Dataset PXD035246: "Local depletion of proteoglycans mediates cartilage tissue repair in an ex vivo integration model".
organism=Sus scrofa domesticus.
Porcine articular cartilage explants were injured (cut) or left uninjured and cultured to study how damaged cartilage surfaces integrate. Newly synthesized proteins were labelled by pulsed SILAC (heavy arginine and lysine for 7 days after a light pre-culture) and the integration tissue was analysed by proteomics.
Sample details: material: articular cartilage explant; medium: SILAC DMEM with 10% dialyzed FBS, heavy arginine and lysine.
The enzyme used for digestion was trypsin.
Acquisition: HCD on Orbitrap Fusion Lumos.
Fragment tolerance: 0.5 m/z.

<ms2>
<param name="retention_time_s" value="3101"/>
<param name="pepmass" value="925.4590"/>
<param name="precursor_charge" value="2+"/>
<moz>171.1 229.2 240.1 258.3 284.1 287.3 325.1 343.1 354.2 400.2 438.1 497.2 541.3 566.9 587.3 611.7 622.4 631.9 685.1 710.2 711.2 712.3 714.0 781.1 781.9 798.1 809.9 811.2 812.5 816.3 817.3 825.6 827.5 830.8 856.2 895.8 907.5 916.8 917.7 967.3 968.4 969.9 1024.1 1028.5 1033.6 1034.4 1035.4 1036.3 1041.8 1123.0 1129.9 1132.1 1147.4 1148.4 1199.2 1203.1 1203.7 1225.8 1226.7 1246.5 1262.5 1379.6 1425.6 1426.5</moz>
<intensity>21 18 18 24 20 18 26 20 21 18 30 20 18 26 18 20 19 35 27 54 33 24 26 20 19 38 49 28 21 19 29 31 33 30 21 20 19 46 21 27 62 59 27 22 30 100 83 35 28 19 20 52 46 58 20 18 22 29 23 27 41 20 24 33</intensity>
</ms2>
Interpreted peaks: 710.2 (y6), 1034.4 (y9), 1147.4 (y10), 1246.5 (y11), 816.3 (b8), 587.3 (b6-NH3), 685.1 (b7-H2O), 1035.4 (y9 isotope)
Interpretation: NGDSVMVLPNIPEEEAK(+8.01) - 0.35; alternatively MRGYHGDRGSHPRPAR - 0.10
Precursor neutral mass: 1848.903 Da